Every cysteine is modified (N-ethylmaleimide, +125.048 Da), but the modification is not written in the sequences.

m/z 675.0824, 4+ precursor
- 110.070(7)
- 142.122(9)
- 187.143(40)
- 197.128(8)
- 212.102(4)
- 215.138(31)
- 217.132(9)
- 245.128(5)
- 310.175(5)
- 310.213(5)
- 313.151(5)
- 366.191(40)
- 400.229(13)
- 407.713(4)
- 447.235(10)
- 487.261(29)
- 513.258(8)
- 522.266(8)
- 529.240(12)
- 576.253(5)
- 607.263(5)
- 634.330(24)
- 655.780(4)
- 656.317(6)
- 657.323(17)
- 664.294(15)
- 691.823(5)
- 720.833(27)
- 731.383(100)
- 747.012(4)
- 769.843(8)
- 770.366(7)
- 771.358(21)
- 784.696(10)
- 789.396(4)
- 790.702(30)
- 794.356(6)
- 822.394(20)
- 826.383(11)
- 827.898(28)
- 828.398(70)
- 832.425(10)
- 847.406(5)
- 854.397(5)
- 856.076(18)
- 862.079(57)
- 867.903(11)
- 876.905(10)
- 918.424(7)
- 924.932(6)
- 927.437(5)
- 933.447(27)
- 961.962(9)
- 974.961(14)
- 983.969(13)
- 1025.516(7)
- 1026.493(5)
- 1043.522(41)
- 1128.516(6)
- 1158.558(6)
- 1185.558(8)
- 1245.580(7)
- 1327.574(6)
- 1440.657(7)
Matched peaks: H immonium (110.07); a2+ (187.14); b2-H2O+ (197.13); int. PN (212.10); b2+ (215.14); int. PF-CO (217.13); int. PF (245.13); b3-H2O+ (310.21); int. PSQ (313.15); y6++ (366.19); y3+ (400.23); y7-H2O++ (407.71); y4+ (487.26); y9-H2O++ (513.26); y9++ (522.27); y5+ (634.33); b17+++ (656.32); y12++ (691.82); y6+ (731.38); y20+++ (790.70); b14++ (827.90); y21+++ (828.40); y7+ (832.43); y22+++ (862.08); b15-NH3++ (867.90); b16-NH3++ (924.93); b16++ (933.45); b17-H2O++ (974.96); b17++ (983.97); y9-H2O+ (1025.52); y9-NH3+ (1026.49); y9+ (1043.52); y19++ (1128.52); y10+ (1158.56); y20++ (1185.56); y11+ (1245.58)
Best candidate: ITINNYQRPSQHSDPNTPFSPQR
P(correct): 99%
Alternatives: nothing close
Elemental formula: C116H177N37O38; Mass error: -1.9 ppm; Matched intensity: 72%; Cleavages seen: 13 of 22; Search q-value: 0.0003

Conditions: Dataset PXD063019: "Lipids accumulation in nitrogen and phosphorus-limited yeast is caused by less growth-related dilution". Species listed for the study: Yarrowia lipolytica and Rhodotorula toruloides. Sample details: strain: IFO0880; material: cells; method: label-free data-dependent acquisition, Orbitrap Fusion Lumos. Proteolysis was carried out with trypsin. Fragmentation technique: HCD.